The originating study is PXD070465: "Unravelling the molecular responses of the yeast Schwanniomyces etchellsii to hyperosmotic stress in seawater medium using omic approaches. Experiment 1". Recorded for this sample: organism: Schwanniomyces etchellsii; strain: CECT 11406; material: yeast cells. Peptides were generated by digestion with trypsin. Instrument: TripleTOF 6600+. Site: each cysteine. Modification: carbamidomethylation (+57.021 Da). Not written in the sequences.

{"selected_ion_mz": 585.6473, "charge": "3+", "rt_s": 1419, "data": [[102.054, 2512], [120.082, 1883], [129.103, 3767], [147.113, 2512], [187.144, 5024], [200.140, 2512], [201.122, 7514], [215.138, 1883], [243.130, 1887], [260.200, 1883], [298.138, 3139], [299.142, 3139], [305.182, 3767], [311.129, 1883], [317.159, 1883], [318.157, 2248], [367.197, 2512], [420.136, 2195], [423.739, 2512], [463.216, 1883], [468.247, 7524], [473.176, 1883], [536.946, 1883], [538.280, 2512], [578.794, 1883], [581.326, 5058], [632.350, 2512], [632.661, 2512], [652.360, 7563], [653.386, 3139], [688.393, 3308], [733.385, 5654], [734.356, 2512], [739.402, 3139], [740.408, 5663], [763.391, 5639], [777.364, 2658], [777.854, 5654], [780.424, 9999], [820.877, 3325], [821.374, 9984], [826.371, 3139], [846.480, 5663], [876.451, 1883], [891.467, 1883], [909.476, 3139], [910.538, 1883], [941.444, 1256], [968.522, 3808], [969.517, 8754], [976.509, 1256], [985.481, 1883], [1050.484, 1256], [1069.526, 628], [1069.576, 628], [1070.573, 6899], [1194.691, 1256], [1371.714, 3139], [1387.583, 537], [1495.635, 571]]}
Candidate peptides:
  KKFVDDLEQALYASK (0.99)
Elemental formula: C80H127N19O25
Calculated mass: 1753.9251 Da
Error: -2.8 ppm
Intensity explained: 37%
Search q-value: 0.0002
What each peak is:
y7 780.424
y6 652.360
y4 468.247
b7 846.480
b6 733.385
y7-NH3 763.391
y5 581.326
b2 2+ 129.103
y3 305.182
y8 909.476
imm. E 102.054
y1 147.113
b6 2+ 367.197
b7 2+ 423.739
imm. F 120.082
b10-H2O 2+ 578.794
y8-H2O 891.467